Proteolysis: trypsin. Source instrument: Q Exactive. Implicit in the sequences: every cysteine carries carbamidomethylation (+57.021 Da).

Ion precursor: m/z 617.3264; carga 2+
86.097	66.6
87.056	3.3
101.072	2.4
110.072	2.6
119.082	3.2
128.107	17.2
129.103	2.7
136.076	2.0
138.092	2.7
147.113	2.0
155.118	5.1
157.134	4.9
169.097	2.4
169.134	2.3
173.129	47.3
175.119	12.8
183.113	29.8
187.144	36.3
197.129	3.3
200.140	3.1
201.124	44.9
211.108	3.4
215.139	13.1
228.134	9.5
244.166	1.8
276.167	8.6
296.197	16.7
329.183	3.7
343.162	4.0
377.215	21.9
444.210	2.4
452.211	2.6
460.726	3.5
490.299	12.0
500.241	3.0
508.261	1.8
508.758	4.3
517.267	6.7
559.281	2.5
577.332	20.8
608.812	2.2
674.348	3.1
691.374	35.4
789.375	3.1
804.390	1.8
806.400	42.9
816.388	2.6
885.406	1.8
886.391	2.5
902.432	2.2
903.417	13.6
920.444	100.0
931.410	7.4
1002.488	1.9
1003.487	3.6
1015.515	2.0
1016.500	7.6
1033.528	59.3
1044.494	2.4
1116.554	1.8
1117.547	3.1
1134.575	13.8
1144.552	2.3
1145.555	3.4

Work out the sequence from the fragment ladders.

Precursor m/z 617.3264, charge 2+, neutral mass 1232.638 Da.

Stepping through the y ions from the C-terminus, beginning from water plus a proton (19.018):
y1 175.119: +156.101 = R
y2 276.167: +101.048 = T
y3 377.215: +101.048 = T
y4 490.299: +113.084 = L/I
y5 577.332: +87.033 = S
y6 691.374: +114.042 = N
y7 806.400: +115.026 = D
y8 920.444: +114.044 = N
y9 1033.528: +113.084 = L/I
y10 1134.575: +101.047 = T
Mass difference, last y ion to MH+: 99.07 = V

The spectrum matches VTLNDNSLTTR, whose calculated mass is 1232.636 Da. Caveat: nothing in these steps tells L from I.

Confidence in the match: confident, 99%
Explained peaks: [(86.097, "imm(L/I)"), (87.056, "imm(N)"), (173.129, "a(2)"), (175.119, "y(1)"), (183.113, "b(2)-H2O"), (187.144, "internal TL-CO"), (197.129, "internal TL-H2O"), (200.140, "internal LN-CO"), (201.124, "b(2)"), (215.139, "internal TL"), (228.134, "internal LN"), (276.167, "y(2)"), (296.197, "b(3)-H2O"), (329.183, "internal TLN"), (343.162, "internal LND"), (377.215, "y(3)"), (444.210, "internal TLND"), (452.211, "y(8)-NH3²⁺"), (460.726, "y(8)²⁺"), (490.299, "y(4)"), (508.261, "y(9)-H2O²⁺"), (508.758, "y(9)-NH3²⁺"), (517.267, "y(9)²⁺"), (559.281, "y(10)-NH3²⁺"), (577.332, "y(5)"), (608.812, "precursor-NH3²⁺"), (674.348, "y(6)-NH3"), (691.374, "y(6)"), (789.375, "y(7)-NH3"), (806.400, "y(7)"), (902.432, "y(8)-H2O"), (903.417, "y(8)-NH3"), (920.444, "y(8)"), (1015.515, "y(9)-H2O"), (1016.500, "y(9)-NH3"), (1033.528, "y(9)"), (1117.547, "y(10)-NH3"), (1134.575, "y(10)")]